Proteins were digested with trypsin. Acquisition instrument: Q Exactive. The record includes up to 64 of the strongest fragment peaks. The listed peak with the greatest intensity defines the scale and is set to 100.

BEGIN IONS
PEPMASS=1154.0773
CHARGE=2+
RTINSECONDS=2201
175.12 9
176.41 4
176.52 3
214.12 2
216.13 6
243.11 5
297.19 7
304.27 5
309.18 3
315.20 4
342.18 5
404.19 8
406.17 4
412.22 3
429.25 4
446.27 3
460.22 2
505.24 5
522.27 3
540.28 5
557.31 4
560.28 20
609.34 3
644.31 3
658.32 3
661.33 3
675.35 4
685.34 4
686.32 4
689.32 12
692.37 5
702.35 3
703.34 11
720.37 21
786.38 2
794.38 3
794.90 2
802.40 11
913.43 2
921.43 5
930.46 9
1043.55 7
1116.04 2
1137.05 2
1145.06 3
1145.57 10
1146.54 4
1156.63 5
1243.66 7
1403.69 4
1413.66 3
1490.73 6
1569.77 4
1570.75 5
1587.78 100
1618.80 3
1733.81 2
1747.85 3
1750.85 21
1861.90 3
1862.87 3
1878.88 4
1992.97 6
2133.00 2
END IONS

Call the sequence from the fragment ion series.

Precursor m/z 1154.0773 at 2+ works out to 2306.140 Da neutral mass.

From a start of water plus a proton (19.018), the y ions read from the C-terminal end:
y1 175.12: +156.10 = R
y3 404.19: +229.07 = a gap consistent with D + N
y? 560.28: +156.09 = a gap consistent with R, or G + V
y? 689.32: +129.04 = E
y? 802.40: +113.08 = L/I
y? 930.46: +128.06 = Q
y? 1043.55: +113.09 = L/I
y? 1156.63: +113.08 = L/I
y? 1243.66: +87.03 = S
y? 1403.69: +160.03 = C(+57.02)
y? 1490.73: +87.04 = S
y? 1587.78: +97.05 = P
y? 1750.85: +163.07 = Y
MH+ minus the last y ion: 556.30 = a gap, left open

b ladder from the N-terminus, baseline proton = 1.007:
b2 216.13: +215.12 = a gap consistent with K + S
b3 315.20: +99.07 = V
b4 429.25: +114.05 = N
b6 720.37: +291.12 = a gap consistent with Q + Y
b? 1747.85: +1027.48 = a gap, left open

Given the precursor mass, the b ion at 429.25 and the y ion at 1750.85 break bonds that are 128.05 apart: Q

Combined: {215.12}VNQYPSC(+57.02)SLLQLE{156.09}{229.07}R. These steps give only the mass of each gap. Leu and Ile weigh the same, so both are written L.

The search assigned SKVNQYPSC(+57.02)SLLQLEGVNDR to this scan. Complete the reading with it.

SK accounts for the 215.12 gap (calc. 215.127).
GV accounts for the 156.09 gap (calc. 156.090).
ND accounts for the 229.07 gap (calc. 229.070).
Peptide mass: 2306.132 Da (calculated).

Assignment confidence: high, 99%
Ion assignments: 175.12 (y(1)), 214.12 (internal-VN), 216.13 (b(2)), 243.11 (internal-NQ), 297.19 (b(3)-H2O), 315.20 (b(3)), 342.18 (internal-VNQ), 404.19 (y(3)), 406.17 (internal-NQY), 412.22 (b(4)-NH3), 429.25 (b(4)), 505.24 (internal-VNQY), 540.28 (b(5)-NH3), 560.28 (y(5)), 658.32 (internal-PSC(+57.02)SLL), 689.32 (y(6)), 692.37 (a(6)), 702.35 (y(12)++), 703.34 (b(6)-NH3), 720.37 (b(6)), 794.38 (y(14)++), 802.40 (y(7)), 913.43 (y(8)-NH3), 930.46 (y(8)), 1043.55 (y(9)), 1145.06 (precursor-H2O++), 1145.57 (precursor-NH3++), 1156.63 (y(10)), 1243.66 (y(11)), 1403.69 (y(12)), 1490.73 (y(13)), 1569.77 (y(14)-H2O), 1570.75 (y(14)-NH3), 1587.78 (y(14)), 1733.81 (y(15)-NH3), 1747.85 (b(15)), 1750.85 (y(15)), 1878.88 (y(16))